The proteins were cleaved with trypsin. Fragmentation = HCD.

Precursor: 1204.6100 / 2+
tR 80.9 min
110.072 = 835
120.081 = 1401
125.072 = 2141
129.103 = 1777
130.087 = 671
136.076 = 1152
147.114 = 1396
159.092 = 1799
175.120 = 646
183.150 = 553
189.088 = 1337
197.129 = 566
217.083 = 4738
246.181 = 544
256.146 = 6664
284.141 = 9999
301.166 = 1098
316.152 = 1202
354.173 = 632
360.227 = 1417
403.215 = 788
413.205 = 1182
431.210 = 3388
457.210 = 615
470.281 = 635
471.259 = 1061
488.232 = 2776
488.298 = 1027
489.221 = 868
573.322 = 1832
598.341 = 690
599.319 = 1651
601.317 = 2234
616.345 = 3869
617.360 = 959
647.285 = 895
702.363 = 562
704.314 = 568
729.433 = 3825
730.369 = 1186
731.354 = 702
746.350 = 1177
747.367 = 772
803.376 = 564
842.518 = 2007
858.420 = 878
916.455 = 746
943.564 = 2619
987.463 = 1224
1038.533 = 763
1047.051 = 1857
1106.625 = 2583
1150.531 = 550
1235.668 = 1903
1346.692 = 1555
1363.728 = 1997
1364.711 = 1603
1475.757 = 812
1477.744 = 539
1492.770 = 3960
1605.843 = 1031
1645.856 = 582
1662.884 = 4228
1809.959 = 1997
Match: SEVPWFGIEQEYTLLQQNVK (confident, 99%)
Mods: none | Elemental formula: C111H166N26O34 | Bonds covered: 17 of 19 | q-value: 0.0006 | Measured neutral mass: 2407.205 Da | Cleavage: one end was not made by the enzyme
Assigned peaks:
110.072 = 835 unknown
120.081 = 1401 immonium F
125.072 = 2141 unknown
129.103 = 1777 y1-H2O
130.087 = 671 y1-NH3
136.076 = 1152 immonium Y
147.114 = 1396 y1
159.092 = 1799 immonium W
175.120 = 646 unknown
183.150 = 553 unknown
189.088 = 1337 a2
197.129 = 566 internal VP
217.083 = 4738 b2
246.181 = 544 y2
256.146 = 6664 internal PW-CO
284.141 = 9999 internal PW
301.166 = 1098 unknown
316.152 = 1202 b3
354.173 = 632 unknown
360.227 = 1417 y3
403.215 = 788 unknown
413.205 = 1182 b4
431.210 = 3388 internal PWF
457.210 = 615 unknown
470.281 = 635 unknown
471.259 = 1061 y4-NH3
488.232 = 2776 internal PWFG
488.298 = 1027 unknown
489.221 = 868 unknown
573.322 = 1832 unknown
598.341 = 690 unknown
599.319 = 1651 y5-NH3
601.317 = 2234 internal PWFGI
616.345 = 3869 y5
617.360 = 959 unknown
647.285 = 895 unknown
702.363 = 562 unknown
704.314 = 568 unknown
729.433 = 3825 y6
730.369 = 1186 unknown
731.354 = 702 unknown
746.350 = 1177 b6
747.367 = 772 unknown
803.376 = 564 b7
842.518 = 2007 y7
858.420 = 878 unknown
916.455 = 746 b8
943.564 = 2619 y8
987.463 = 1224 unknown
1038.533 = 763 y17-NH3++
1047.051 = 1857 y17++
1106.625 = 2583 y9
1150.531 = 550 unknown
1235.668 = 1903 y10
1346.692 = 1555 y11-NH3
1363.728 = 1997 y11
1364.711 = 1603 unknown
1475.757 = 812 y12-NH3
1477.744 = 539 unknown
1492.770 = 3960 y12
1605.843 = 1031 y13
1645.856 = 582 y14-NH3
1662.884 = 4228 y14
1809.959 = 1997 y15